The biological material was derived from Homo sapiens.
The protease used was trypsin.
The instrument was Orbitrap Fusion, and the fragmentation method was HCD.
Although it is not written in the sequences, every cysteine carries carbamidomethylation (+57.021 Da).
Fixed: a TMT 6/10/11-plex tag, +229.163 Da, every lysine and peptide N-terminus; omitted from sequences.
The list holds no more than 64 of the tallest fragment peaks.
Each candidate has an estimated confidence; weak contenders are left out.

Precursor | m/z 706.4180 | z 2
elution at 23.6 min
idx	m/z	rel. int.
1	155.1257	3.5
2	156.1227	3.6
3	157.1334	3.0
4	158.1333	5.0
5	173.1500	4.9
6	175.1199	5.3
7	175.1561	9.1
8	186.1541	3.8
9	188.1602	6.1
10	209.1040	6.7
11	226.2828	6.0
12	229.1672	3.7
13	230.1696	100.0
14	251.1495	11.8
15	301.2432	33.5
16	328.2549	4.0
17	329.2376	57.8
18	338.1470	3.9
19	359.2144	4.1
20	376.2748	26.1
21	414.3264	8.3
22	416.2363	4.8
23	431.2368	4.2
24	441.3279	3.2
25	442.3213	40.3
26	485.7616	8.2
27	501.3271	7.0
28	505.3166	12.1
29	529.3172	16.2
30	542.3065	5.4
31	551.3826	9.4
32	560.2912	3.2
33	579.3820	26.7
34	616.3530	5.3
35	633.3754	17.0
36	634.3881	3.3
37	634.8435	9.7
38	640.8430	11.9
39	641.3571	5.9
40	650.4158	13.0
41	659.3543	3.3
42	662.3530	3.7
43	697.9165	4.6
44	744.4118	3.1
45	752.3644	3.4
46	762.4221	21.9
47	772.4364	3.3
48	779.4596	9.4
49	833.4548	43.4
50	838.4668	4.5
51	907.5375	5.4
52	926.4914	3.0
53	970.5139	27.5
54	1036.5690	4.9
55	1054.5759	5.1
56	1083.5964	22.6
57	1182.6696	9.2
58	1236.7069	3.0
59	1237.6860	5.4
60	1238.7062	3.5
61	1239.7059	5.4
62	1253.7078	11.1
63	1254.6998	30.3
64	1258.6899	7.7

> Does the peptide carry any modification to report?
No, nothing to report.

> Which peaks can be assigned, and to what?
y1 +K 376.2748
y2 +E 505.3166
y3 +Q 633.3754
y4 +E 762.4221
y5 +A 833.4548
y6 +H 970.5139
y6²⁺ 485.7616
y7 +L 1083.5964
y7²⁺ 542.3065
b1 +V 329.2376
b2 +L 442.3213
b3 +H 579.3820
b4 +A 650.4158
b5 +E 779.4596
b7 +QE 1036.5690
y3-NH3 616.3530
y4-H2O 744.4118
a1 301.2432
a2 414.3264
a3 551.3826
HA internal 209.1040
LH internal 251.1495
HAE internal 338.1470
tag ion 230.1696

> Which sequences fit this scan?
VLHAEQEK
Assignment confidence: 99%

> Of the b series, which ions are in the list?
b1, b2, b3, b4, b5 and b7.

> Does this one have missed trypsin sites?
Missed cleavages: none.

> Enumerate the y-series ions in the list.
y1, y2, y3, y4, y5, y6 and y7.

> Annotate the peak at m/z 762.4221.
At m/z 762.4221: y4, corresponding to the last 4 residues (EQEK), charge 1+.